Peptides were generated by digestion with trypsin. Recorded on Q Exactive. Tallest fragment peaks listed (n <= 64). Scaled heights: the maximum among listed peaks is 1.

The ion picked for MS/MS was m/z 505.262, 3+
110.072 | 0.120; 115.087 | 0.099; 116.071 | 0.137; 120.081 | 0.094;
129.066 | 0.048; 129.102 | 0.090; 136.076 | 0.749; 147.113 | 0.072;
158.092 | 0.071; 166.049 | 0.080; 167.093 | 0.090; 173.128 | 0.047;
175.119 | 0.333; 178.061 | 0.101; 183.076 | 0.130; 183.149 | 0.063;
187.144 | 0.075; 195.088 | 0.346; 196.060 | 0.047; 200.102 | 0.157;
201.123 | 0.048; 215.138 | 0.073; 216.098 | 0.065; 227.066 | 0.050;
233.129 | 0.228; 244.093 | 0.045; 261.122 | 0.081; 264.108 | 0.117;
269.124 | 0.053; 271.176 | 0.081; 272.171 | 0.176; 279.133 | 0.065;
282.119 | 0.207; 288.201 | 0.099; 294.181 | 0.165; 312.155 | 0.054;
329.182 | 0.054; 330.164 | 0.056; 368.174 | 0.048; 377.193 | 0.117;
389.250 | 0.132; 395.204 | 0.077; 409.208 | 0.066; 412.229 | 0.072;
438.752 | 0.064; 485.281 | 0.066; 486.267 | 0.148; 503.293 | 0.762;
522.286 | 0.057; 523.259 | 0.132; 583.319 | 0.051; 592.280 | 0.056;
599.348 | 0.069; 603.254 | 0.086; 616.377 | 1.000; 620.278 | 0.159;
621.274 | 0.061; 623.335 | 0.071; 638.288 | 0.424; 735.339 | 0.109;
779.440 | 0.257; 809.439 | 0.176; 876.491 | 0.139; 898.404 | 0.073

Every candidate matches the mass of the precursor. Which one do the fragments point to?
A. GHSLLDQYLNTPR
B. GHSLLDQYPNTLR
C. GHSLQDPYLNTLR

C, which is GHSLQDPYLNTLR.

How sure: very high
Explained peaks: {"y5": 616.377, "y4": 503.293, "Y immonium": 136.076, "b6": 638.288, "b2": 195.088, "y1": 175.119, "y6": 779.440, "int(PY-28)": 233.129, "b3": 282.119, "b6-18": 620.278, "y4-17": 486.267, "y7": 876.491, "y3": 389.250, "b5": 523.259, "H immonium": 110.072, "b4-18": 377.193, "b3-18": 264.108, "b7": 735.339, "y2": 288.201, "a2": 167.093, "int(PY)": 261.122, "y2-17": 271.176, "b4": 395.204, "int(TL-28)": 187.144, "b8": 898.404, "int(TL)": 215.138, "y1-17": 158.092, "y5-17": 599.348, "y4-18": 485.281, "int(NT)": 216.098, "y7^2": 438.752, "int(SLQ)": 329.182, "b7^2": 368.174, "int(SL)": 201.123, "int(SL-28)": 173.128, "int(QD)": 244.093}